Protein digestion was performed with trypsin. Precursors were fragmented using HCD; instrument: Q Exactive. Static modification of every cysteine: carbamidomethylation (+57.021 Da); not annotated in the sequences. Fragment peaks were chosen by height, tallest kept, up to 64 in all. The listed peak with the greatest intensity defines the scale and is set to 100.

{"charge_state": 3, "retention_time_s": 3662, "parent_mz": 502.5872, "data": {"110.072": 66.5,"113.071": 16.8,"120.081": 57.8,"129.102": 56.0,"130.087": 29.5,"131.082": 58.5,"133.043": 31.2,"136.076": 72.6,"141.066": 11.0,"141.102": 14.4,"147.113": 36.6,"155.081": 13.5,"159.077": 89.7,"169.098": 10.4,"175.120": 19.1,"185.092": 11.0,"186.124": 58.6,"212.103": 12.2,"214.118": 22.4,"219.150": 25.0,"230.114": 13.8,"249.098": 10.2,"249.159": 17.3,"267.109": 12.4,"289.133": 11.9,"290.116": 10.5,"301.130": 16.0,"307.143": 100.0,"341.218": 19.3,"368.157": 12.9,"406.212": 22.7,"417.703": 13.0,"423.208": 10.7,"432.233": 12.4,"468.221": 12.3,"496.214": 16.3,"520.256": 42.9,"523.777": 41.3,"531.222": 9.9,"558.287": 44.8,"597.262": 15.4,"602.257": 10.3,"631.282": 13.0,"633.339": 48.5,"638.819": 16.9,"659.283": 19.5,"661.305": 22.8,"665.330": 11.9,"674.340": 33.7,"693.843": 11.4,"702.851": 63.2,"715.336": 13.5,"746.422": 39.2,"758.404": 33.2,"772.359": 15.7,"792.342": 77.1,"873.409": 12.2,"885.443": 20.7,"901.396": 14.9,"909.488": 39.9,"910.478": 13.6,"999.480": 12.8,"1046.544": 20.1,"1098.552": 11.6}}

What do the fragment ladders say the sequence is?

Precursor m/z 502.5872, charge 3+, neutral mass 1504.740 Da.

y-ion series, C-terminus onward, starting at 19.018 (water plus a proton):
y1 147.113: +128.095 = K
y2 307.143: +160.030 = C(+57.02)
y3 406.212: +99.069 = V
y4 520.256: +114.044 = N
y5 633.339: +113.083 = L/I
y6 746.422: +113.083 = L/I
y7 909.488: +163.066 = Y
y8 1046.544: +137.056 = H
What is left from the last y ion to MH+: 459.20 = a gap (residues unknown)

b-ion ladder, read starting at the N-terminus, from a single proton (1.007):
b2 159.077: +158.070 = maybe A + S, or G + T; order not shown
b3 230.114: +71.037 = A
b ion 597.262: +367.148 = a gap (residues unknown)
b ion 873.409: +276.147 = maybe L/I + Y; order not shown

Given the precursor mass, the b ion at 230.114 and the y ion at 1046.544 break bonds that are 230.10 apart: maybe E + T, or M + V; order not shown

Result: [158.070 Da]A[230.10 Da]HYLLNVCK, incomplete where a mass is shown. L = Leu or Ile.

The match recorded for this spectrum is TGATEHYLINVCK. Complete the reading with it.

The gap of 158.070 is TG, calculated 158.069.
The gap of 230.10 is TE, calculated 230.090.
The whole peptide comes to 1504.734 Da, against 1504.740 measured.

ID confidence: almost certain
Ion assignments: 147.11 is y1, 307.14 is y2, 406.21 is y3, 520.26 is y4, 633.34 is y5, 746.42 is y6, 909.49 is y7, 1046.54 is y8, 523.78 is y8 2+, 638.82 is y10 2+, 674.34 is y11 2+, 702.85 is y12 2+, 159.08 is b2, 230.11 is b3, 597.26 is b6, 873.41 is b8, 129.10 is y1-H2O, 130.09 is y1-NH3, 289.13 is y2-H2O, 290.12 is y2-NH3, 665.33 is y11-H2O 2+, 693.84 is y12-H2O 2+, 141.07 is b2-H2O, 212.10 is b3-H2O, 131.08 is a2, 186.12 is int(NV-CO), 214.12 is int(NV), 249.10 is int(EH-H2O), 267.11 is int(EH), 301.13 is int(HY), 341.22 is int(LIN), 368.16 is int(TEH), 531.22 is int(TEHY), 110.07 is imm(H), 133.04 is imm(C(cam)), 136.08 is imm(Y)